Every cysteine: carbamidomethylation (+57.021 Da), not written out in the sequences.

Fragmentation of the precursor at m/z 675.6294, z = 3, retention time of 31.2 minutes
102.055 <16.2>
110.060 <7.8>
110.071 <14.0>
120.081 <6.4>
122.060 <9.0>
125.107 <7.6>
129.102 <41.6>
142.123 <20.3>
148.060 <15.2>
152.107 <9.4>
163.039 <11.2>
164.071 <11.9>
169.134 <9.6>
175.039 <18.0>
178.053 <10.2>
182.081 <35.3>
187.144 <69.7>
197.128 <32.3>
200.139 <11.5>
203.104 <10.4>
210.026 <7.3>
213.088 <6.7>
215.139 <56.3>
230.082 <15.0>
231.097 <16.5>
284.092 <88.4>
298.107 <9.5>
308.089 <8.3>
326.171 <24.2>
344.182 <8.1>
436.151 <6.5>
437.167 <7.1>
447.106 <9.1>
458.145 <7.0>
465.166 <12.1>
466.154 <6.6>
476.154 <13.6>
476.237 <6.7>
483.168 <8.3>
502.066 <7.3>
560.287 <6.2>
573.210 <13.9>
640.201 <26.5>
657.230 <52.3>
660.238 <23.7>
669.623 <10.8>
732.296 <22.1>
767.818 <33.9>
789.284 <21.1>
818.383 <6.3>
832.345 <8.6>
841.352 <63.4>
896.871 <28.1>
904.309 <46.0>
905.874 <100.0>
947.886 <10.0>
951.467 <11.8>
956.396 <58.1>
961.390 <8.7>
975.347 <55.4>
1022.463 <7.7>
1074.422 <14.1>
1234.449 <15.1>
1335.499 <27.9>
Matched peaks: 148.06 y(1), 308.09 y(2), 436.15 y(4), 573.21 y(5), 660.24 y(6), 789.28 y(7), 904.31 y(8), 975.35 y(9), 1074.42 y(10), 1234.45 y(11), 1335.50 y(12), 732.30 y(13) 2+, 767.82 y(14) 2+, 841.35 y(15) 2+, 905.87 y(16) 2+, 956.40 y(17) 2+, 215.14 b(2), 344.18 b(3), 951.47 b(8), 476.24 b(8) 2+, 832.35 y(15)-H2O 2+, 896.87 y(16)-H2O 2+, 947.89 y(17)-NH3 2+, 197.13 b(2)-H2O, 326.17 b(3)-H2O, 187.14 a(2), 669.62 p-H2O 3+, 200.14 AK internal, 203.10 TE-CO internal, 213.09 TE-H2O internal, 231.10 TE internal, 102.06 imm(E), 110.07 imm(H), 120.08 imm(F)
Possible sequences:
- LTEFAKTCVADESHAGCE 0.99
Modified residues: only the fixed ones
Chemical formula: C83H129N23O32S2
Calculated mass: 2023.8615 Da
Share of listed intensity explained: 64%
Bonds covered: 16 of 17
Protein match: Albumin (ALB, P02769)
Species: Bos taurus
Residues the ladder does not order: A15-G16

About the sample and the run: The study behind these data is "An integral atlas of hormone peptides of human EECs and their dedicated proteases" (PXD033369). The sample was sourced from Homo sapiens. Note that the peptides were measured with no protease digestion. The spectra were recorded on Orbitrap Exploris 480.